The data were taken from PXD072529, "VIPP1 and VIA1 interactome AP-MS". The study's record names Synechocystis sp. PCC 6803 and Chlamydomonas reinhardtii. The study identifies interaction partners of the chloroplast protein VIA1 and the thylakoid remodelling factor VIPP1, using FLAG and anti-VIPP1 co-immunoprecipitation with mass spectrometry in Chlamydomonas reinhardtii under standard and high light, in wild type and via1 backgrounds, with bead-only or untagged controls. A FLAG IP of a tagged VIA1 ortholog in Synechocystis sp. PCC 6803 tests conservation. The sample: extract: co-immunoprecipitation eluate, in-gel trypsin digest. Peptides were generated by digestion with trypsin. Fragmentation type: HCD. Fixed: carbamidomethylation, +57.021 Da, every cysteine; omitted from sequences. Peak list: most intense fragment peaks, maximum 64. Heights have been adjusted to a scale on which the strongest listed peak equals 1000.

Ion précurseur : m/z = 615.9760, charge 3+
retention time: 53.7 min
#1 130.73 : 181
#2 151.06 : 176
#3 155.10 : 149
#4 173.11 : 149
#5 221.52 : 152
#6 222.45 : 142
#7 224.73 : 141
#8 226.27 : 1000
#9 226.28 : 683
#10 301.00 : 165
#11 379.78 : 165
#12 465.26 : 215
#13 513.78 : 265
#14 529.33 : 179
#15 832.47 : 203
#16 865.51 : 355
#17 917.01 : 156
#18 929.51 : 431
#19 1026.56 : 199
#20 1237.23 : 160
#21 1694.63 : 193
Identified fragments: 929.51 -> y8 | 465.26 -> y8²⁺ | 1026.56 -> y9 | 513.78 -> y9²⁺ | 865.51 -> y8-CH4SO
What it could be:
#1 TQQYNANPPPNM(ox)TLLK - uncertain, 60%
Precursor neutral mass: 1844.906 Da